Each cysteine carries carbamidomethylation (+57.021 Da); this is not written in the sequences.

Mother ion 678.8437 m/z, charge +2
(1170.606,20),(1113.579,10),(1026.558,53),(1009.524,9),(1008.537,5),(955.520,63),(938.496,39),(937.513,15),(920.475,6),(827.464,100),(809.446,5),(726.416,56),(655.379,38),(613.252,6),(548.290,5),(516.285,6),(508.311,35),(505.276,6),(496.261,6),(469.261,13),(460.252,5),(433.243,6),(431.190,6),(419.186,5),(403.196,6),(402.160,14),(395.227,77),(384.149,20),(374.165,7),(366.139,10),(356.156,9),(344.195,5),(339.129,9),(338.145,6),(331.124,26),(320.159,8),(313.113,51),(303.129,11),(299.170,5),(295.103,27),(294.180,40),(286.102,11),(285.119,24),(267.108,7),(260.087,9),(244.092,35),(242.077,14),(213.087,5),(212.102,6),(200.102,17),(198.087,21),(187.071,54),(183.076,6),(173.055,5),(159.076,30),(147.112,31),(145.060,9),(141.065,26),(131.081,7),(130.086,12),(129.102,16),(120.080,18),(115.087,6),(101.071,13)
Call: ADGSAQTAFITFK, probability 99%
Elemental formula: C61H93N15O20
Intensity explained: 80%
Backbone bonds with an ion: 11 of 12
Observed mass: 1355.673 Da
Fragment matches: y1 147.112 | y2 294.180 | y3 395.227 | y4 508.311 | y5 655.379 | y6 726.416 | y7 827.464 | y8 955.520 | y9 1026.558 | y10 1113.579 | y11 1170.606 | b2 187.071 | b3 244.092 | b4 331.124 | b5 402.160 | y1-18 129.102 | y1-17 130.086 | y7-18 809.446 | y8-18 937.513 | y8-17 938.496 | y8-18^2+ 469.261 | y9-17 1009.524 | y10-18^2+ 548.290 | b4-18 313.113 | b5-18 384.149 | b7-18 613.252 | a2 159.076 | a4 303.129 | a5 374.165 | internal-GS 145.060 | internal-DG 173.055 | internal-AQ 200.102 | internal-DGS-18 242.077 | internal-DGS 260.087 | internal-TAF 320.159 | internal-TAFI 433.243 | Imm-Q 101.071 | Imm-F 120.080

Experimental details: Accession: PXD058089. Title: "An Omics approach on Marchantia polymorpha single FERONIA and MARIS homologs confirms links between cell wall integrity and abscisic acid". Taxon: Marchantia polymorpha. Sample conditions: run type: fraction series; material: thallus with rhizoids; pooled conditions: Tak-1, Tak-2, Mpfer-1, Mpmri-1; extract: strong cation exchange fractionation; fraction: SCX fraction 5. Protein cleavage by trypsin. Instrument: Q Exactive Plus; fragmentation: HCD.